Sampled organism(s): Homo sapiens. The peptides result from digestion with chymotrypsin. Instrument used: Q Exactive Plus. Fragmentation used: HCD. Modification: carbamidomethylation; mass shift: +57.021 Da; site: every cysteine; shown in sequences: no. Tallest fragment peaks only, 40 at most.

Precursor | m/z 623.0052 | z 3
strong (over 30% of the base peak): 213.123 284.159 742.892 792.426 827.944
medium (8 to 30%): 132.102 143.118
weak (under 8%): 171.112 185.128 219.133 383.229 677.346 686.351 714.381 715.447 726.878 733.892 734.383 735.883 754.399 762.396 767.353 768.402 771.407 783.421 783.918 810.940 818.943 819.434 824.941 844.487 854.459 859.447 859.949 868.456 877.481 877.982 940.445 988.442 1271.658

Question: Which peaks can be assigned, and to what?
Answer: y1 +L at 132.102, y2 +S at 219.133, y6 at 715.447, y7 +E at 844.487, y11 at 1271.658, y12++ +R at 714.381, y13++ +G at 742.892, y14++ +V at 792.426, y15++ +A at 827.944, y16++ +V at 877.481, b2 +[+42.0106]-AV at 213.123, b3 +A at 284.159, b4 +V at 383.229, b14++ at 768.402, b15++ +L at 824.941, b16++ +S at 868.456, y13-H2O++ at 733.892, y13-NH3++ at 734.383, y14-H2O++ at 783.421, y14-NH3++ at 783.918, y15-H2O++ at 818.943, y15-NH3++ at 819.434, b16-H2O++ at 859.447, b16-NH3++ at 859.949, a2 at 185.128, internal-VA-CO at 143.118, internal-VA at 171.112, y16++ isotope at 877.982

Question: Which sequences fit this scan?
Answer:
  [+42.0106]-AVAVGRPSNEELRNLSL: high

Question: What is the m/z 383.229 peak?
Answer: The signal at m/z 383.229 corresponds to b4, namely the first 4 residues (AVAV), charge 1+.